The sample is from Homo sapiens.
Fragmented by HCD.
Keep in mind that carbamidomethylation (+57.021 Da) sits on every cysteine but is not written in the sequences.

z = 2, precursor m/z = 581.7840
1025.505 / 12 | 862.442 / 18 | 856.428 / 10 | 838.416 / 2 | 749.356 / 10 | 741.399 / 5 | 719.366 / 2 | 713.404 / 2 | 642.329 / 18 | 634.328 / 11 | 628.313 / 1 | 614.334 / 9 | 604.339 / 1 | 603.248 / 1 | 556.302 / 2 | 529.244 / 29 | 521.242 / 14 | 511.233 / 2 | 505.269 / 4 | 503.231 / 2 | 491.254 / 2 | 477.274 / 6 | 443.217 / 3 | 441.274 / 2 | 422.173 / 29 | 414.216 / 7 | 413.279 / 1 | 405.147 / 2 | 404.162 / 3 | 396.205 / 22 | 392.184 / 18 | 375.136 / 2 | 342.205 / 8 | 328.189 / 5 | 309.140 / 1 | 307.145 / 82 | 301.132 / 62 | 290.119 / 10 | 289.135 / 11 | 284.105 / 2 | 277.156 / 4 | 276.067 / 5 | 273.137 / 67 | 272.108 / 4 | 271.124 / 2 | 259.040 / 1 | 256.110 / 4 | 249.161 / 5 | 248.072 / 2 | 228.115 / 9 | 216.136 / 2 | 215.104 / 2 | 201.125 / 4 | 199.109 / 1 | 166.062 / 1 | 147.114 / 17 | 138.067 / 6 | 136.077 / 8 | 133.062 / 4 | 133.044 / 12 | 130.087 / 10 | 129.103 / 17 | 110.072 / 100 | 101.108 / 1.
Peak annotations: 147.11 is y1 +K | 307.15 is y2 +C | 422.17 is y3 +D | 521.24 is y4 +V | 634.33 is y5 +I | 749.36 is y6 +D | 862.44 is y7 +L | 1025.51 is y8 +Y | 301.13 is b2 +HY | 414.22 is b3 +L | 529.24 is b4 +D | 642.33 is b5 +I | 741.40 is b6 +V | 856.43 is b7 +D | 129.10 is y1-H2O | 130.09 is y1-NH3 | 289.14 is y2-H2O | 290.12 is y2-NH3 | 404.16 is y3-H2O | 405.15 is y3-NH3 | 503.23 is y4-H2O | 396.21 is b3-H2O | 511.23 is b4-H2O | 838.42 is b7-H2O | 273.14 is a2 | 614.33 is a5 | 713.40 is a6 | 215.10 is int(VD) | 248.07 is int(DC-CO) | 249.16 is int(YL-CO) | 276.07 is int(DC) | 277.16 is int(YL) | 328.19 is int(DIV) | 342.21 is int(LDI) | 375.14 is int(VDC) | 392.18 is int(YLD) | 441.27 is int(LDIV) | 443.22 is int(DIVD) | 505.27 is int(YLDI) | 101.11 is K immonium | 110.07 is H immonium | 133.04 is C(cam) immonium | 136.08 is Y immonium
Top hit: HYLDIVDCK (confidence 99%)
PTMs: only the fixed ones | Precursor mass error: +4.0 ppm | Explained intensity: 92% | Cleavages seen: 8 of 8 | From protein: Titin (TTN, Q8WZ42) | Position in protein: 1895-1903 | Organism: Homo sapiens | Measured neutral mass: 1161.553 Da